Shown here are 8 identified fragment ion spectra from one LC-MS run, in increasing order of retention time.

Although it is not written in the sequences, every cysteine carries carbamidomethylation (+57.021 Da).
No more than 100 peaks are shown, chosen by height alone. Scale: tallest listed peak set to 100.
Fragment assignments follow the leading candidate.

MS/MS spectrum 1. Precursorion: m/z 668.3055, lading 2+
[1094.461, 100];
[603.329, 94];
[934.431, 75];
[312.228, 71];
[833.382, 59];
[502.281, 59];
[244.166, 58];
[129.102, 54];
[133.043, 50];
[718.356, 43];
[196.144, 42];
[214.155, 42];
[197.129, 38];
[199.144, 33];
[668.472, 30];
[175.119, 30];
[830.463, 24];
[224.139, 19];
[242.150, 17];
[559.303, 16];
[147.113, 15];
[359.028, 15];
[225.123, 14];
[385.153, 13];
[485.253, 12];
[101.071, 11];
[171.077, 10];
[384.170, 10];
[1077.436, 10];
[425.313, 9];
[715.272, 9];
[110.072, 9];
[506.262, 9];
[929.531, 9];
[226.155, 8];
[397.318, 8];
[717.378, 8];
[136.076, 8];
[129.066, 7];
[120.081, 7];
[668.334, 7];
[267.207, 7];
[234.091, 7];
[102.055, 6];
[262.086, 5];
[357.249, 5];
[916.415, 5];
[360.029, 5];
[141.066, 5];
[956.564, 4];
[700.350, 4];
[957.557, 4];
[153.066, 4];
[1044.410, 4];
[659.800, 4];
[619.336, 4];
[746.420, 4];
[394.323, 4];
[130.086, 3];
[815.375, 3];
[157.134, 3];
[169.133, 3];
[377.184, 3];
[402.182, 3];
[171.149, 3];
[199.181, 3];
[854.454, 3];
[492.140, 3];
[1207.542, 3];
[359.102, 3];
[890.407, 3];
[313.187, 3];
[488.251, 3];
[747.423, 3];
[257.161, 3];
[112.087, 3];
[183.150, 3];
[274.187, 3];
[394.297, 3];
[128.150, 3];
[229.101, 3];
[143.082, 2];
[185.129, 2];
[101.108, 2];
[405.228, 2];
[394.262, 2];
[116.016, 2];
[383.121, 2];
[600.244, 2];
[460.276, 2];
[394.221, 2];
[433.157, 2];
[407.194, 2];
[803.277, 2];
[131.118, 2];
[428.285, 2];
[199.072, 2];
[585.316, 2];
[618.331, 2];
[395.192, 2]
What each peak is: [(175.119, "y1 +R"), (274.187, "y2 +V"), (405.228, "y3 +M"), (502.281, "y4 +P"), (603.329, "y5 +T"), (718.356, "y6 +D"), (833.382, "y7 +D"), (934.431, "y8 +T"), (1094.461, "y9 +C"), (1207.542, "y10 +L"), (242.150, "b2 +QL"), (402.182, "b3 +C"), (257.161, "y2-NH3"), (485.253, "y4-NH3"), (585.316, "y5-H2O"), (700.350, "y6-H2O"), (815.375, "y7-H2O"), (916.415, "y8-H2O"), (1077.436, "y9-NH3"), (224.139, "b2-H2O"), (225.123, "b2-NH3"), (384.170, "b3-H2O"), (385.153, "b3-NH3"), (600.244, "b5-H2O"), (715.272, "b6-H2O"), (1044.410, "b9-H2O"), (101.071, "a1"), (214.155, "a2"), (229.101, "int PM"), (234.091, "int CT-CO"), (262.086, "int CT"), (433.157, "int TDDT"), (492.140, "int CTDD"), (112.087, "immonium R-NH3"), (133.043, "immonium C(cam)")]
Peptide call: QLCTDDTPMVR - 99%

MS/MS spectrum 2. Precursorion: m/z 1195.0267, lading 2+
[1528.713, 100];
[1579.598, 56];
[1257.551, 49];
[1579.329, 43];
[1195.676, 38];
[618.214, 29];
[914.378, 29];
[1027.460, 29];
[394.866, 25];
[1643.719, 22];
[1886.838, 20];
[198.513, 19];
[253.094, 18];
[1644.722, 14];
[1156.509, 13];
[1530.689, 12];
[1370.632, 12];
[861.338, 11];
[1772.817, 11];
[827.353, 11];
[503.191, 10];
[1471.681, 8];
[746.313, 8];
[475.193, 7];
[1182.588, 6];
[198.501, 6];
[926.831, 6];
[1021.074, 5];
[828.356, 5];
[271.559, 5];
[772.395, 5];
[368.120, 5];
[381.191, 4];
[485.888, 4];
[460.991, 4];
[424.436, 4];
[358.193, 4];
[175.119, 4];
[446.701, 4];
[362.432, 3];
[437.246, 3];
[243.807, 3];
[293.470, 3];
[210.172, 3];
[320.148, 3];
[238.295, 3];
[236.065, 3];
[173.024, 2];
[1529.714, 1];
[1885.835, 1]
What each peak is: [(175.119, "y1 +R"), (827.353, "y7"), (914.378, "y8 +S"), (1027.460, "y9 +L"), (1156.509, "y10 +E"), (1257.551, "y11 +T"), (1370.632, "y12 +L"), (1471.681, "y13 +T"), (1528.713, "y14 +G"), (1643.719, "y15 +D"), (1886.838, "y17 +DK"), (503.191, "b4"), (618.214, "b5 +D"), (746.313, "b6 +K"), (861.338, "b7 +D"), (475.193, "a4"), (253.094, "int DH"), (368.120, "int DHD"), (381.191, "int HDK"), (828.356, "y7 iso1"), (1529.714, "y14 iso1"), (1644.722, "y15 iso1")]
Peptide call: SYDHDKDGTLTELSGCSSNFR - 99%

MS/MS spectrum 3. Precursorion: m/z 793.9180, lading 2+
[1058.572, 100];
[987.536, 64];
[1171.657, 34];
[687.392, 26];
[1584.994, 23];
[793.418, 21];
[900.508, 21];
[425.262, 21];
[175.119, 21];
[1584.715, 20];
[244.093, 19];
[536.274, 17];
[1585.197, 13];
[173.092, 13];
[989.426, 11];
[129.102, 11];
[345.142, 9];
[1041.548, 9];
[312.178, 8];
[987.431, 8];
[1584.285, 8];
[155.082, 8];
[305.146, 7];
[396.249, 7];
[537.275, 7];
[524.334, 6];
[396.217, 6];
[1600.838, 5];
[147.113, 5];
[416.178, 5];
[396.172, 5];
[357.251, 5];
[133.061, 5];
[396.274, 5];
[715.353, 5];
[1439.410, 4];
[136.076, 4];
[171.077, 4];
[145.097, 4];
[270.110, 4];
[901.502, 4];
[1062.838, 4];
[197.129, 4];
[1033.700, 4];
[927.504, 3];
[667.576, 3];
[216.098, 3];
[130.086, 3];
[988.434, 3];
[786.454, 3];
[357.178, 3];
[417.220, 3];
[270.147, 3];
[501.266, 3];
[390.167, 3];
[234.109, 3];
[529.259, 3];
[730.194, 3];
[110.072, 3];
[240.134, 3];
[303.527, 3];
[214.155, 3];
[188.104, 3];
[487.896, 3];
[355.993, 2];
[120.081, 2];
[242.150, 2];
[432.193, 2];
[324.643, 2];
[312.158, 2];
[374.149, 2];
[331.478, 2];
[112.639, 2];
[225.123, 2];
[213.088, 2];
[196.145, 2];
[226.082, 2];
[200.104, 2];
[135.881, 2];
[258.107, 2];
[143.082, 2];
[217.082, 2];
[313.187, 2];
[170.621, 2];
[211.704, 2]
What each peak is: [(175.119, "y1 +R"), (312.178, "y2 +H"), (425.262, "y3 +L"), (524.334, "y4 +V"), (687.392, "y5 +Y"), (786.454, "y6 +V"), (900.508, "y7 +N"), (987.536, "y8 +S"), (1058.572, "y9 +A"), (1171.657, "y10 +L"), (173.092, "b2 +AT"), (416.178, "b4 +DQ"), (529.259, "b5 +L"), (1041.548, "y9-NH3"), (155.082, "b2-H2O"), (270.110, "b3-H2O"), (145.097, "a2"), (501.266, "a5"), (214.155, "int QL-CO"), (216.098, "int DQ-CO"), (217.082, "int TD"), (242.150, "int QL"), (244.093, "int DQ"), (313.187, "int QLA"), (345.142, "int TDQ"), (357.178, "int DQL"), (110.072, "immonium H"), (136.076, "immonium Y")]
Peptide call: ATDQLASNVYVLHR - 99%

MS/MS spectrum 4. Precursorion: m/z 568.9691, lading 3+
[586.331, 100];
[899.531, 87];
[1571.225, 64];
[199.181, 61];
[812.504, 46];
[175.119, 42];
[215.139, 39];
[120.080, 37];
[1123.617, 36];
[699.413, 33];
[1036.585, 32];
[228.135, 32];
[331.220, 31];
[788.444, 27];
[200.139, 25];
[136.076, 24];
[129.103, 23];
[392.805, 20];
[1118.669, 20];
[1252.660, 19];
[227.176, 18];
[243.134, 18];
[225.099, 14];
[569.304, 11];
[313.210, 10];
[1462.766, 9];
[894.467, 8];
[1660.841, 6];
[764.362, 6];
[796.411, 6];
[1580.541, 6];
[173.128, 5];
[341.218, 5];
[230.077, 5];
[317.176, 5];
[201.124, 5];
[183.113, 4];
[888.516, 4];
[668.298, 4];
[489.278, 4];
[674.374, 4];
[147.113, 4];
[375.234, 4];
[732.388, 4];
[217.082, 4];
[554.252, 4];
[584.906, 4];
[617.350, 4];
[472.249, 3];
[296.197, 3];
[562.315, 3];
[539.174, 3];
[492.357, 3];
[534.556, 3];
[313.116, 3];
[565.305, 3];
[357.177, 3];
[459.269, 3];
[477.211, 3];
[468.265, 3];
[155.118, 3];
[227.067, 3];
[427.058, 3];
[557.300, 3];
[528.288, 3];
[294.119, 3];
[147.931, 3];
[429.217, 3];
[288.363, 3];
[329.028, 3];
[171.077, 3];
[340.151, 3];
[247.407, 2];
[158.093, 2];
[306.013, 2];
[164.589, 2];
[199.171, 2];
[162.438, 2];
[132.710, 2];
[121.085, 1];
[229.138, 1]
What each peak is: [(175.119, "y1 +R"), (331.220, "y2 +R"), (1118.669, "y9"), (617.350, "y10++ +D"), (674.374, "y11++ +N"), (1462.766, "y12 +D"), (796.411, "y13++ +E"), (243.134, "b2 +IE"), (158.093, "y1-NH3"), (313.210, "y2-H2O"), (429.217, "y3-NH3"), (528.288, "y4-NH3"), (788.444, "y6-NH3"), (340.151, "b3-H2O"), (215.139, "a2"), (120.080, "immonium F"), (121.085, "immonium F iso1")]
Peptide call: IEDNDTLVFIVDRR - 99%
Probably co-isolated: ILNIESHSLLPNSLR, charge 3, m/z 569.33; its peaks: b2 227.176, b3 341.218, y3 375.234, y4 489.278, y5 586.331, y6 699.413, y7 812.504, b8 894.467, y8 899.531, y9 1036.585, y10 1123.617, y11 1252.660

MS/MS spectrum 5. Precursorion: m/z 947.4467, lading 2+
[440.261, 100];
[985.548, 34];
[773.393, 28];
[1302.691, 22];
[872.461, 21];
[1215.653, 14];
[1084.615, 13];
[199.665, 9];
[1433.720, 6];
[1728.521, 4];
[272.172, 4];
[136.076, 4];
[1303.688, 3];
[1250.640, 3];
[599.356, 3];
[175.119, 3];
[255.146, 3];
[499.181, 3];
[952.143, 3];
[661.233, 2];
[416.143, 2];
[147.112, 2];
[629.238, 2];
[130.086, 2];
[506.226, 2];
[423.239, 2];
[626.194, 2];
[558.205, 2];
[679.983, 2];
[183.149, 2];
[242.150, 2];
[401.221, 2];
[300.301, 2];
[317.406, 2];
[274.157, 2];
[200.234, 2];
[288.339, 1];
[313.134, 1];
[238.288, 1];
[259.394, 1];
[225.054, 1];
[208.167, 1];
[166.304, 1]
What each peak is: [(175.119, "y1 +R"), (272.172, "y2 +P"), (440.261, "y4 +PA"), (773.393, "y7 +AFD"), (872.461, "y8 +V"), (985.548, "y9 +L"), (1084.615, "y10 +V"), (1215.653, "y11 +M"), (1302.691, "y12 +S"), (1433.720, "y13 +M"), (255.146, "y2-NH3"), (423.239, "y4-NH3"), (661.233, "b7-H2O"), (1303.688, "y12 iso1")]
Peptide call: GSSDNMSMVLVAFDPAPR - 99%

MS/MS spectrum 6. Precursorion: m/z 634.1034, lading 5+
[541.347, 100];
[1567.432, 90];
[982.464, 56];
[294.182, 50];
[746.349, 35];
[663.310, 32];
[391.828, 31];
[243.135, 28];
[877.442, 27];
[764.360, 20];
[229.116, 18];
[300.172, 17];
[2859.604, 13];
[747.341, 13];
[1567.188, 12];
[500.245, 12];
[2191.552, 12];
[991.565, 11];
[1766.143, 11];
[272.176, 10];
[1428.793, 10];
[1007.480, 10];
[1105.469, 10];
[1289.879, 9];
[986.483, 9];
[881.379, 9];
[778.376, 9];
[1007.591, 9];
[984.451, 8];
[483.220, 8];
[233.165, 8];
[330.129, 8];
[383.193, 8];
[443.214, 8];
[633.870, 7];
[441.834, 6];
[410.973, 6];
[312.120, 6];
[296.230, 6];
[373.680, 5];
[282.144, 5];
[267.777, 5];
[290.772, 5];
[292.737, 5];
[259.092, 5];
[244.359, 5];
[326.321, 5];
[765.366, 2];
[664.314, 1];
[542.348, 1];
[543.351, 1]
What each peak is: [(294.182, "y2 +FK"), (881.379, "y7"), (1105.469, "y9 +SH"), (500.245, "b4"), (663.310, "b5 +Y"), (764.360, "b6 +T"), (877.442, "b7 +L"), (1007.480, "b26+++"), (483.220, "b4-NH3"), (746.349, "b6-H2O"), (747.341, "b6-NH3"), (373.680, "b6-H2O++"), (312.120, "int EEA-H2O"), (330.129, "int EEA"), (443.214, "int LEEA"), (664.314, "b5 iso1"), (765.366, "b6 iso1")]
Peptide call: KQENYTLEEAVELAIGCLSHTHSM[+15.9949]DFK - 90%

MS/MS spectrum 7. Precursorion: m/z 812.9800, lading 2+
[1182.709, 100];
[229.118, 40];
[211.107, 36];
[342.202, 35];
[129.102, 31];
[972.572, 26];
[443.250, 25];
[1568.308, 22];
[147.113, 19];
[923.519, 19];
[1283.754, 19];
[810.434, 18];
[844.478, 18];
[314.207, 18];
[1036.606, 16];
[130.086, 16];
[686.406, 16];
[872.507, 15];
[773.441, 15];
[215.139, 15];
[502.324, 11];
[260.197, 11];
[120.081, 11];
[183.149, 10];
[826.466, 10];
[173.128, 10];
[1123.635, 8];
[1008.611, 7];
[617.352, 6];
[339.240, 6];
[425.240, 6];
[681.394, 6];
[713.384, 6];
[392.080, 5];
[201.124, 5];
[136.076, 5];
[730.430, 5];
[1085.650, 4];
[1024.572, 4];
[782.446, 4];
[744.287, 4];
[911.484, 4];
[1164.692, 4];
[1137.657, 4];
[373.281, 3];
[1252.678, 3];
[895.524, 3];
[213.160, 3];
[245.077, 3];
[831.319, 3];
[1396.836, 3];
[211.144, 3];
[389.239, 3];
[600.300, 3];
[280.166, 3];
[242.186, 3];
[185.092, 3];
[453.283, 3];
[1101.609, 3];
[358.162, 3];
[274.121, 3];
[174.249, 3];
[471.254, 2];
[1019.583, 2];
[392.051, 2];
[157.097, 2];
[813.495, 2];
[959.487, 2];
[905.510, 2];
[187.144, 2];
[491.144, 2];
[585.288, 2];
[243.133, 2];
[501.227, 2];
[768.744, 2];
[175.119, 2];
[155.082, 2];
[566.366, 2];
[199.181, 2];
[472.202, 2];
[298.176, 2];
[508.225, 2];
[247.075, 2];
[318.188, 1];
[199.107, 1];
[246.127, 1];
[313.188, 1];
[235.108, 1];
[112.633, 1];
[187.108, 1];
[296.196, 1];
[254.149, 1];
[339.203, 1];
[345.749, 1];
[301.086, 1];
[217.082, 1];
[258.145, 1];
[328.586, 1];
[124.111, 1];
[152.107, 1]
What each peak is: [(147.113, "y1 +K"), (260.197, "y2 +L"), (373.281, "y3 +L"), (502.324, "y4 +E"), (617.352, "y5 +D"), (730.430, "y6 +I"), (844.478, "y7 +N"), (972.572, "y8 +K"), (1085.650, "y9 +I"), (1182.709, "y10 +P"), (1283.754, "y11 +T"), (1396.836, "y12 +L"), (229.118, "b2 +[+42.0106]-SV"), (342.202, "b3 +L"), (443.250, "b4 +T"), (895.524, "b8"), (1008.611, "b9 +I"), (1123.635, "b10 +D"), (1252.678, "b11 +E"), (129.102, "y1-H2O"), (130.086, "y1-NH3"), (242.186, "y2-H2O"), (826.466, "y7-H2O"), (1164.692, "y10-H2O"), (211.107, "b2-H2O"), (425.240, "b4-H2O"), (201.124, "a2"), (314.207, "a3"), (183.149, "int PI-CO"), (187.144, "int LT-CO"), (199.107, "int TP"), (211.144, "int PI"), (213.160, "int VL"), (215.139, "int LT"), (217.082, "int DE-CO"), (243.133, "int EL"), (245.077, "int DE"), (339.240, "int PIK"), (358.162, "int IDE"), (453.283, "int PIKN"), (471.254, "int KNID"), (472.202, "int NIDE"), (566.366, "int PIKNI"), (681.394, "int PIKNID")]
Peptide call: [+42.0106]-SVLTPIKNIDELLK - 99%
Probably co-isolated: FSICISPGVMDEDIVSPSLLEK, charge 3, m/z 812.74; its peaks: b2 235.108, y3 389.239, b4 508.225, y6 686.406, y7 773.441, y8 872.507

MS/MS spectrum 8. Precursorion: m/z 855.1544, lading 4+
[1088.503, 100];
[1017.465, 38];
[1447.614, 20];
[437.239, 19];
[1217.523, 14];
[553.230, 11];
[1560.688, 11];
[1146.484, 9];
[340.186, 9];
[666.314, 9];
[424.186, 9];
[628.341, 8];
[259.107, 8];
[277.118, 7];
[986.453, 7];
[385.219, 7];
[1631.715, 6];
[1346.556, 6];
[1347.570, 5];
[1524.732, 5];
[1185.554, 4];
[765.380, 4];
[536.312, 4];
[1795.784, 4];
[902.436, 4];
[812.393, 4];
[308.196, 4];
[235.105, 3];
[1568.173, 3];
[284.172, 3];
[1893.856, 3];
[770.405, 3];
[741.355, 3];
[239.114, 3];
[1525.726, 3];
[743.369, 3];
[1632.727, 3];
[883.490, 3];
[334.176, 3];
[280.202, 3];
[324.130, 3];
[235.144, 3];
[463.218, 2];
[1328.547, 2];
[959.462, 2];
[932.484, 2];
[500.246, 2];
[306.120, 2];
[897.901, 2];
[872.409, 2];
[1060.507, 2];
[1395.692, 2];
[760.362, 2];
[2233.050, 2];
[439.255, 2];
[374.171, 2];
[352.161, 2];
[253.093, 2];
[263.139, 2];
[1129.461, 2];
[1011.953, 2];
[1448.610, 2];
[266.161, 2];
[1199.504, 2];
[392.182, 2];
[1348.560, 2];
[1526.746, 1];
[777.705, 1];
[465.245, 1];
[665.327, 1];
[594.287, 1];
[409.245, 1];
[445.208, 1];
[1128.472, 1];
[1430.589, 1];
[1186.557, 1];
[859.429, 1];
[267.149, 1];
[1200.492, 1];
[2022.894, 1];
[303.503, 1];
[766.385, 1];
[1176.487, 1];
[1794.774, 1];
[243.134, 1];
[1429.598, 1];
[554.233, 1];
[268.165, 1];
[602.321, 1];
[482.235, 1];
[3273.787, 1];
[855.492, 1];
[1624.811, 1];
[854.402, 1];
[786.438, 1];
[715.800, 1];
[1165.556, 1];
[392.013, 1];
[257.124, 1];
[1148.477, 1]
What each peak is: [(284.172, "y2 +HK"), (385.219, "y3 +T"), (500.246, "y4 +D"), (628.341, "y5 +K"), (743.369, "y6 +D"), (872.409, "y7 +E"), (986.453, "y8 +N"), (1146.484, "y9 +C"), (1217.523, "y10 +A"), (1346.556, "y11 +E"), (1447.614, "y12 +T"), (1560.688, "y13 +L"), (1631.715, "y14 +A"), (1794.774, "y15 +Y"), (897.901, "y15++"), (1893.856, "y16 +V"), (2022.894, "y17 +E"), (1011.953, "y17++"), (2233.050, "y19 +PI"), (1165.556, "y20++ +P"), (277.118, "b2 +[+42.0106]-SF"), (424.186, "b3 +F"), (553.230, "b4 +E"), (666.314, "b5 +L"), (765.380, "b6 +V"), (902.436, "b7 +H"), (1017.465, "b8 +D"), (1088.503, "b9 +A"), (1185.554, "b10 +P"), (1395.692, "b12 +PI"), (1524.732, "b13 +E"), (812.393, "b14++ +V"), (266.161, "y2-H2O"), (267.149, "y2-NH3"), (482.235, "y4-H2O"), (1128.472, "y9-H2O"), (1129.461, "y9-NH3"), (1199.504, "y10-H2O"), (1200.492, "y10-NH3"), (1328.547, "y11-H2O"), (1429.598, "y12-H2O"), (1430.589, "y12-NH3"), (715.800, "y12-NH3++"), (259.107, "b2-H2O"), (1060.507, "a9"), (235.105, "int YA"), (235.144, "int VY-CO"), (239.114, "int TH"), (243.134, "int EL"), (253.093, "int HD"), (263.139, "int VY"), (308.196, "int PPI"), (324.130, "int HDA"), (334.176, "int VYA"), (340.186, "int PIE"), (352.161, "int VHD"), (374.171, "int EVY-H2O"), (392.182, "int EVY"), (437.239, "int PPIE"), (439.255, "int PIEV"), (463.218, "int EVYA"), (465.245, "int LVHD"), (602.321, "int PIEVY"), (554.233, "b4 iso1"), (766.385, "b6 iso1"), (1186.557, "b10 iso1"), (1347.570, "y11 iso1"), (1448.610, "y12 iso1"), (1525.726, "b13 iso1"), (1632.727, "y14 iso1")]
Peptide call: [+42.0106]-SFFELVHDAPPIEVYALTEACNEDKDTHK - 99%

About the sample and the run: The analysed material came from Schistosoma mansoni. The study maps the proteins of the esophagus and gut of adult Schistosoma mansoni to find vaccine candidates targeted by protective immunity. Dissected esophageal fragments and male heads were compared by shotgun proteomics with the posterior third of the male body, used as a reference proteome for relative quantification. Sample conditions: material: esophageal fragment; time: adult, 45 days after mouse infection. Protein cleavage by trypsin.